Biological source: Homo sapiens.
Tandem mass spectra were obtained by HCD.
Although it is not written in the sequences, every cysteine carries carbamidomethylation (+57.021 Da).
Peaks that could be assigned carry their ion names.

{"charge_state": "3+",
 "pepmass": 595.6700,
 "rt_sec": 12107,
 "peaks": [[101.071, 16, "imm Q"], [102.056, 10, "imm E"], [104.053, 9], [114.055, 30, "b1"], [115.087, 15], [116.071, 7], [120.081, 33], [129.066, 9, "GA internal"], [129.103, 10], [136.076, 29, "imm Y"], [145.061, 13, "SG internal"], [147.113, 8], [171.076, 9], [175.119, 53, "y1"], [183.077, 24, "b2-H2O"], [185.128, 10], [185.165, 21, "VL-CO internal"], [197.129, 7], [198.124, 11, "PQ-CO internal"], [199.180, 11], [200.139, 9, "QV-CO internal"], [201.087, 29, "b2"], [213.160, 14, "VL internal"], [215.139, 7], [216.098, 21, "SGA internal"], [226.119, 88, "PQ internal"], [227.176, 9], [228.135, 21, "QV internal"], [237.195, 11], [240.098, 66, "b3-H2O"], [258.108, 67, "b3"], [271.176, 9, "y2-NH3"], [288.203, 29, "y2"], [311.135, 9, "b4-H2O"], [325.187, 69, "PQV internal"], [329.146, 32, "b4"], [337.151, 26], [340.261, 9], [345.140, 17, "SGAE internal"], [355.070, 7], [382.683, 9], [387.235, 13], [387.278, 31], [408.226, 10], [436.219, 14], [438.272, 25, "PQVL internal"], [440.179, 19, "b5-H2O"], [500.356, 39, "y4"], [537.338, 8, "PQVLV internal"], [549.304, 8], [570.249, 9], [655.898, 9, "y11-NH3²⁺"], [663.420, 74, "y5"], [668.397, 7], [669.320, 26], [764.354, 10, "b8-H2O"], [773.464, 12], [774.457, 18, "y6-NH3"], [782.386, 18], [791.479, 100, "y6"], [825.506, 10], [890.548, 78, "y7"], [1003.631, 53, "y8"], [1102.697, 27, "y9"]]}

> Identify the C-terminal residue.
That is arginine (R).

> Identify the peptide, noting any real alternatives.
[Acetyl]-ASGAEPQVLVQYLVLR
Conf.: high

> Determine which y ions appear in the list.
y1, y2, y4, y5, y6, y7, y8 and y9.

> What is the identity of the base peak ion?
The ion y6 accounts for m/z 791.479: the last 6 residues (QYLVLR), charge 1+.

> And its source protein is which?
Putative peptidyl-tRNA hydrolase PTRHD1 (PTRHD1, Q6GMV3), residues 17 to 32.